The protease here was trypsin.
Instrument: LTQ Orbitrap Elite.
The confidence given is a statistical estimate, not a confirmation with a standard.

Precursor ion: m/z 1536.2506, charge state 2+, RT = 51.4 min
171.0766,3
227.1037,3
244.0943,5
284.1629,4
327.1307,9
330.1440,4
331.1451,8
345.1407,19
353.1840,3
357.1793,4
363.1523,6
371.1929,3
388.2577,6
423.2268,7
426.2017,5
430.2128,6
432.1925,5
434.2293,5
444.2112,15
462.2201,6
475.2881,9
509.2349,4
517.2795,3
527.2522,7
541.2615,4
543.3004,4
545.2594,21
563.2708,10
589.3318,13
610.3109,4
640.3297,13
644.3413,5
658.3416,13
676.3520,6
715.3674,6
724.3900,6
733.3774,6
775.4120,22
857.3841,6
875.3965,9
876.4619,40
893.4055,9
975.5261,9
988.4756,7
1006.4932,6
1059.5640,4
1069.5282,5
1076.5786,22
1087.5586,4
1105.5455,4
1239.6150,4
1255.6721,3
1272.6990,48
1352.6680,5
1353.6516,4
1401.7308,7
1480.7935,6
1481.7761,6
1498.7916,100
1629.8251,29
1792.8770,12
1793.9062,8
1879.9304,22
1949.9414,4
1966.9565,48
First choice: SSSTVTLGC[Carbamidomethyl]LVSSYMPEPVTVTWNSGALK
P(correct): 0.99
Formula: C134H215N33O45S2 | Monoisotopic mass: 3070.4991 Da | Explained intensity: 84% | Cleavages seen: 21 of 28 | Observed mass: 3070.487 Da
Peak annotations: 227.1037 internal-PE, 244.0943 b3-H2O, 330.1440 internal-NSGA, 331.1451 internal-LGC[Carbamidomethyl], 345.1407 b4-H2O, 363.1523 b4, 388.2577 y4, 423.2268 internal-PEPV, 430.2128 internal-GC[Carbamidomethyl]LV, 432.1925 internal-TLGC[Carbamidomethyl], 444.2112 b5-H2O, 462.2201 b5, 475.2881 y5, 545.2594 b6-H2O, 563.2708 b6, 589.3318 y6, 658.3416 b7-H2O, 676.3520 b7, 715.3674 b8-H2O, 733.3774 b8, 775.4120 y7, 875.3965 b9-H2O, 876.4619 y8, 893.4055 b9, 975.5261 y9, 988.4756 b10-H2O, 1006.4932 b10, 1059.5640 y10-NH3, 1076.5786 y10, 1087.5586 b11-H2O, 1105.5455 b11, 1255.6721 y12-NH3, 1272.6990 y12, 1401.7308 y13, 1480.7935 y14-H2O, 1481.7761 y14-NH3, 1498.7916 y14, 1629.8251 y15, 1792.8770 y16, 1879.9304 y17, 1949.9414 y18-NH3, 1966.9565 y18